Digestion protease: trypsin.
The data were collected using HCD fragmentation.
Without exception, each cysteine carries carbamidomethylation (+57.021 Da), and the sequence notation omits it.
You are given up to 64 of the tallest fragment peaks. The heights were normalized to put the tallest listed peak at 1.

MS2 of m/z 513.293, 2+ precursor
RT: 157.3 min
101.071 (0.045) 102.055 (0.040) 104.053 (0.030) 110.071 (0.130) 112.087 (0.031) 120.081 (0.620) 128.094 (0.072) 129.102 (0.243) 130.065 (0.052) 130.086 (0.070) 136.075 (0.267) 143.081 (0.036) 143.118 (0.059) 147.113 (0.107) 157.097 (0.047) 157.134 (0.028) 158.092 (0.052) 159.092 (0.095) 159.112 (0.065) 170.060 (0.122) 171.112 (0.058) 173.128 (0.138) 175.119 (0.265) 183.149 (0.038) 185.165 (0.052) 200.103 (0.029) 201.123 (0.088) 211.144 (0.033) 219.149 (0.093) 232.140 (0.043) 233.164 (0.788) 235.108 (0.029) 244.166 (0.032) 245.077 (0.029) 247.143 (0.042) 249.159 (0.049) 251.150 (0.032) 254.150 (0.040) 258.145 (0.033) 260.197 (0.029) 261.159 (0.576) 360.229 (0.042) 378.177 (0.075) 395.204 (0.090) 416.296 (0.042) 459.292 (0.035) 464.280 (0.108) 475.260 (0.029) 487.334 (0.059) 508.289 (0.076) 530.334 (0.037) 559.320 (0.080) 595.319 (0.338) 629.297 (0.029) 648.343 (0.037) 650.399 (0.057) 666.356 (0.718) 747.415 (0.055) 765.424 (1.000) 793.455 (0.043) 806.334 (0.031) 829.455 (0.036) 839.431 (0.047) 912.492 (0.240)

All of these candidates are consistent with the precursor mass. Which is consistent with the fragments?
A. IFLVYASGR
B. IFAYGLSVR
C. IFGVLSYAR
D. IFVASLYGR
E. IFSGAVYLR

The answer is D.

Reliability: 0.99
Explained peaks: y1 = 175.119, y2 = 232.140, y3 = 395.204, y4 = 508.289, y5 = 595.319, y6 = 666.356, y7 = 765.424, y8 = 912.492, b2 = 261.159, b3 = 360.229, y1-NH3 = 158.092, y3-NH3 = 378.177, y6-H2O = 648.343, y7-H2O = 747.415, a2 = 233.164, internal VA-CO = 143.118, internal VA = 171.112, internal SL-CO = 173.128, internal SL = 201.123, internal FV-CO = 219.149, internal FV = 247.143, internal VAS = 258.145, imm(R-NH3) = 112.087, imm(F) = 120.081, imm(Y) = 136.075